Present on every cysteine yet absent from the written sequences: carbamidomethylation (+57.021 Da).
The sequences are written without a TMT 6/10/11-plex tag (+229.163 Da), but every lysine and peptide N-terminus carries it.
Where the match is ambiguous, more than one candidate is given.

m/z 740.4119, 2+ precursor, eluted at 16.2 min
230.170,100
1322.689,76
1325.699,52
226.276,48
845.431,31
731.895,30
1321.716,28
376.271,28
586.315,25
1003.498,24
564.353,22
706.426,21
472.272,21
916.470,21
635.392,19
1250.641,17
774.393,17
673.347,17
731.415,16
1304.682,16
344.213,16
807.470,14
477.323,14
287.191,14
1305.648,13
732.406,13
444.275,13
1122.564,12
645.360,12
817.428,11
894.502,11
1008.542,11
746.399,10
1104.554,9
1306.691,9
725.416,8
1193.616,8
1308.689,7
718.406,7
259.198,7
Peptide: GGQNSTAASTK
Match probability: 99%
Modifications: only the fixed ones
Molecular formula: C55[13C]8H108N16[15N]2O22
Intensity explained: 61%
Backbone bonds with an ion: 10 of 10
Source protein: Synergin gamma (SYNRG, Q9UMZ2)
Protein positions: 734-744
Taxon: Homo sapiens
Neutral mass: 1478.809 Da
Interpreted peaks:
whole tag	230.170
a(1)	259.198
b(1)	287.191
b(2)	344.213
y(1)	376.271
a(3)	444.275
b(3)	472.272
y(2)	477.323
y(3)	564.353
b(4)	586.315
y(4)	635.392
b(5)	673.347
y(5)	706.426
p-H2O 2+	731.415
p-NH3 2+	731.895
a(6)	746.399
b(6)	774.393
y(6)	807.470
b(7)	845.431
y(7)	894.502
b(8)	916.470
b(9)	1003.498
y(8)	1008.542
b(10)	1104.554
y(10)	1193.616

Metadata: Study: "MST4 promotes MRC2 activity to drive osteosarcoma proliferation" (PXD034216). Sample from Homo sapiens. Sample details: strain: SaOS-2; material: osteosarcoma cells; tmt mix: MST4 overexpression and empty vector control, three replicates each. The digesting enzyme was trypsin. Acquisition details: instrument Orbitrap Fusion, fragmentation HCD.